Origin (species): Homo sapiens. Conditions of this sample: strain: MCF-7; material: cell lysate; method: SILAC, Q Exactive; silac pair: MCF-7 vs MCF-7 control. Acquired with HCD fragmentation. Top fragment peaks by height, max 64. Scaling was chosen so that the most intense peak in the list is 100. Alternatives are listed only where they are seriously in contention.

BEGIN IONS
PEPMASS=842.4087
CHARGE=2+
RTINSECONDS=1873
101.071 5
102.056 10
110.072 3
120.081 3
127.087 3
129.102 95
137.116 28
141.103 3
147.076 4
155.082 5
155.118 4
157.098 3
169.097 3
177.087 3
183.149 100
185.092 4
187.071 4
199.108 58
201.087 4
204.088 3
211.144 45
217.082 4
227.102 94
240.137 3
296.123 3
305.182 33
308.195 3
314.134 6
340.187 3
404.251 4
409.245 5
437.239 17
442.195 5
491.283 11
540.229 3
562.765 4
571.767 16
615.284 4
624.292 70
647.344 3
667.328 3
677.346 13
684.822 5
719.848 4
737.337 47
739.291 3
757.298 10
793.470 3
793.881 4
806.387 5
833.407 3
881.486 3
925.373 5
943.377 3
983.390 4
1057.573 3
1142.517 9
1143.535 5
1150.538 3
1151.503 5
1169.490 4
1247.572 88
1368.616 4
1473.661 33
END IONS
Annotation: 177.09 y2 +AS | 305.18 y3 +K | 404.25 y4 +V | 491.28 y5 +S | 677.35 y7 +GE | 806.39 y8 +E | 1247.57 y12 | 624.29 y12++ | 1473.66 y14 +PE | 737.34 y14++ | 793.88 y15++ +L | 211.14 b2 +PL | 308.20 b3 +P | 437.24 b4 +E | 615.28 y12-H2O++ | 183.15 a2 | 409.25 a4 | 833.41 precursor-H2O++ | 157.10 PS-CO internal | 185.09 PS internal | 187.07 EG internal | 199.11 PE-CO internal | 217.08 SE internal | 227.10 PE internal | 296.12 EPS-H2O internal | 314.13 EPS internal | 340.19 LPE internal | 442.20 PSEQ internal | 540.23 PEPSE internal | 101.07 immonium Q | 102.06 immonium E
Plausible peptides:
#1 PLPEPSEQEGESVKAS (0.99)
Modifications: none
Formula: C71H114N18O29
Mass error: +1.7 ppm
Cleavages seen: 10 of 15
Order not shown by the fragments: P5-Q8, G10-E11, A15-S16